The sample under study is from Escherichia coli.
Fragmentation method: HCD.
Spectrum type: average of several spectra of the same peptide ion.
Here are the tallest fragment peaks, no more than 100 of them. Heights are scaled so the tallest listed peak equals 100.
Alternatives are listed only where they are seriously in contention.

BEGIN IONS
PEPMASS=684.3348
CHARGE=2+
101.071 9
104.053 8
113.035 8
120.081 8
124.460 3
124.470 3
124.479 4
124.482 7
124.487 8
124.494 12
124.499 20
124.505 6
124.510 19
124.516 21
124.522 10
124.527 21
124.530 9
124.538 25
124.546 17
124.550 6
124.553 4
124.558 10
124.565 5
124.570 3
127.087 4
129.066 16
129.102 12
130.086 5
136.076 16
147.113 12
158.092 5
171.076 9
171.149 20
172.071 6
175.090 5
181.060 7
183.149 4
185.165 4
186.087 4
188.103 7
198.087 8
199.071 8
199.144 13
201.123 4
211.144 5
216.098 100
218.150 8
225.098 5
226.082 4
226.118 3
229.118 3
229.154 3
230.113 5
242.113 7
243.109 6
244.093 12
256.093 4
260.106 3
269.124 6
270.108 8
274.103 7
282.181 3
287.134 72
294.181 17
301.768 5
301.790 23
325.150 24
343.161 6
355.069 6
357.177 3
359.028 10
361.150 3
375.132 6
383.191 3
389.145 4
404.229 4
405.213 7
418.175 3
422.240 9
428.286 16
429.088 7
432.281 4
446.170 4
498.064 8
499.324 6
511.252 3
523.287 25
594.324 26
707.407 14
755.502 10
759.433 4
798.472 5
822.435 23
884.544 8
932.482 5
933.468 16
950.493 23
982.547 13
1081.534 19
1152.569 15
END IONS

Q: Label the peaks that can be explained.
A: y1 = 147.113 | y2 = 294.181 | y3 = 422.240 | y4 = 523.287 | y5 = 594.324 | y6 = 707.407 | y7 = 822.435 | y8 = 950.493 | y9 = 1081.534 | y10 = 1152.569 | b2 = 216.098 | b3 = 287.134 | b4 = 418.175 | y1-H2O = 129.102 | y1-NH3 = 130.086 | y3-H2O = 404.229 | y3-NH3 = 405.213 | y8-H2O = 932.482 | y8-NH3 = 933.468 | b2-H2O = 198.087 | b2-NH3 = 199.071 | b3-H2O = 269.124 | b3-NH3 = 270.108 | a2 = 188.103 | int(NA-CO) = 158.092 | int(NA) = 186.087 | int(DI-CO) = 201.123 | int(DI) = 229.118 | int(TQ) = 230.113 | int(QD) = 244.093 | int(MQ) = 260.106 | int(QDI) = 357.177 | int(MQD) = 375.132 | int(AMQD) = 446.170 | immonium Q = 101.071 | immonium M = 104.053 | immonium F = 120.081

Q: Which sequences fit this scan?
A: {"TNAMQDIATQFK": "99%"}

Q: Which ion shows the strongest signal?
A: That peak, m/z 216.098, is b2: the first 2 residues (TN), charge 1+.